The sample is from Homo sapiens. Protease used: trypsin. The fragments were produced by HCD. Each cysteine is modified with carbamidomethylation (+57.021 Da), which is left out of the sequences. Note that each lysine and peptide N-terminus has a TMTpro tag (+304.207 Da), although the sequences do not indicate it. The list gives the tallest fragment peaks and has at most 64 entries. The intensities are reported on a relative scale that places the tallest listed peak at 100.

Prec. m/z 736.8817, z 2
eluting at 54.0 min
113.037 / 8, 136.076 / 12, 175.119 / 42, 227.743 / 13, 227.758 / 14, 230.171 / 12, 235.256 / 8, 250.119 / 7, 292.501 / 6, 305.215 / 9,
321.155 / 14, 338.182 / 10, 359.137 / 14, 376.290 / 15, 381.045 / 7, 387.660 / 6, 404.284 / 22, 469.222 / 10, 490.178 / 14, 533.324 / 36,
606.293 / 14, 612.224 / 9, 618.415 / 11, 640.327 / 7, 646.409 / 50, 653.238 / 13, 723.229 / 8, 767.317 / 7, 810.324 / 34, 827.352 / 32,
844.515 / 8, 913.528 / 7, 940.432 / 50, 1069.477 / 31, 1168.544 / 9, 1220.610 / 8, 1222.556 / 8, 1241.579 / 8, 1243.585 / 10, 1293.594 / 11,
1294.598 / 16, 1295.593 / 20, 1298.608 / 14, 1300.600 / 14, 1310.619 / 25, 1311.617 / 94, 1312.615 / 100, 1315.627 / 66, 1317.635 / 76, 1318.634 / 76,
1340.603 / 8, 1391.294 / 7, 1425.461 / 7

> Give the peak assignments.
175.12 [y1+ +R], 338.18 [y2+ +Y], 469.22 [y3+ +M], 827.35 [y6+ +PTC], 940.43 [y7+ +L], 1069.48 [y8+ +E], 404.28 [b1+ +V], 533.32 [b2+ +E], 646.41 [b3+ +L], 844.52 [b5+ +PT], 321.16 [y2-NH3+], 612.22 [y4-NH3+], 810.32 [y6-NH3+], 376.29 [a1+], 618.42 [a3+], 359.14 [int. PTC], 490.18 [int. PTCM], 653.24 [int. PTCMY], 136.08 [imm Y], 305.22 [intact tag]

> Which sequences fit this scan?
  VELPTCMYR 99%

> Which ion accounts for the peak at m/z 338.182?
The peak at m/z 338.182 is y2+: the last 2 residues (YR), charge 1+.